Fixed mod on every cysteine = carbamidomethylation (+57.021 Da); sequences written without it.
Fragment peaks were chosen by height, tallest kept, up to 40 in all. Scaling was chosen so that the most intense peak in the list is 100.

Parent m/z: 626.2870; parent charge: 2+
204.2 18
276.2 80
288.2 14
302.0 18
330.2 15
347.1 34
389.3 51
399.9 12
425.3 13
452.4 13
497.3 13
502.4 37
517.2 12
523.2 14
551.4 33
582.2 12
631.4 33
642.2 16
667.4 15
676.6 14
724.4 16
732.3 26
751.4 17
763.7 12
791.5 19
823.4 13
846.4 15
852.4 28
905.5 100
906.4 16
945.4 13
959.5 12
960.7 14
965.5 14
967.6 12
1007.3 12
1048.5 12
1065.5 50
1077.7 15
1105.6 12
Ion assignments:
y2 276.2
y3 389.3
y4 502.4
y5 631.4
y6 791.5
y7 905.5
y8 1065.5
b2 347.1
y8-NH3 1048.5
b2-NH3 330.2
b5-H2O 732.3
b7-NH3 959.5
y7 13C 906.4
Candidates:
* WCNCELITR	very strong
Modified residues: only the fixed ones | Explained intensity: 54% | Cleavages seen: 7 of 8 | Observed mass: 1250.559 Da | Order taken from the database: T8-R9

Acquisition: The biological source of the sample is Leishmania donovani. The proteins had been digested by trypsin. Instrument of acquisition: LTQ Orbitrap Velos. MS2 resolution: low (0.5 m/z tolerance).